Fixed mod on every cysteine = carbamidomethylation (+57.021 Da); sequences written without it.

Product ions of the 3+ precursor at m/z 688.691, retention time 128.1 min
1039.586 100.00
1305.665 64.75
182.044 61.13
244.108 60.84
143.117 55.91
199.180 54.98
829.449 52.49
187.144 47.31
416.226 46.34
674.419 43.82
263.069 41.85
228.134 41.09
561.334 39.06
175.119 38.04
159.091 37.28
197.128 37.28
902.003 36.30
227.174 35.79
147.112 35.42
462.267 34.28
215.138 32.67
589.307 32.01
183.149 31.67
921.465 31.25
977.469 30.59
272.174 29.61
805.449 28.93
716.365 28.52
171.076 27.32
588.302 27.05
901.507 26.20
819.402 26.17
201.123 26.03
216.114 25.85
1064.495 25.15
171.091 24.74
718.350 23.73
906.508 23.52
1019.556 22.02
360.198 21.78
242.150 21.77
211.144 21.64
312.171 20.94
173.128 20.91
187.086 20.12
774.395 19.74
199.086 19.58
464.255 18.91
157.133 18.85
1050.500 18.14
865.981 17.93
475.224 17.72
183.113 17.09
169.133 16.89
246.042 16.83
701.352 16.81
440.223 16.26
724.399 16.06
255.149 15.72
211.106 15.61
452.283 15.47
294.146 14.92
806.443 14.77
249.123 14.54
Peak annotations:
* 175.119 = y1 +R
* 462.267 = y4 +SSL
* 561.334 = y5 +V
* 674.419 = y6 +L
* 906.508 = y8 +TM
* 1305.665 = y12
* 724.399 = y13^2+ +K[+14.0157]
* 865.981 = y16^2+ +GLL
* 901.507 = y17^2+ +A
* 263.069 = b2 +DM[+15.9949]
* 464.255 = b9^2+
* 242.150 = int(AGL)
* 902.003 = y17^2+ 13C
Interpretation: DM[+15.9949]AGLLK[+14.0157]PAACTMLVSSLR - fairly high
Modified residues: oxidation on M2 and methylation on K7 | Chemical formula: C87H154N24O27S3 | Calculated monoisotopic mass: 2063.0577 Da | Intensity explained: 22% | Observed mass: 2063.051 Da | Residues the ladder does not order: D1-M2, G4-L6, P8-A9, A10-C11, T12-M13, S16-L18

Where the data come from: Sampled organism(s): Mus musculus. Experimental condition: treatment: proximity labeling with Lamp1 bait. The sample was digested using trypsin. Fragmentation: HCD; instrument: Q Exactive.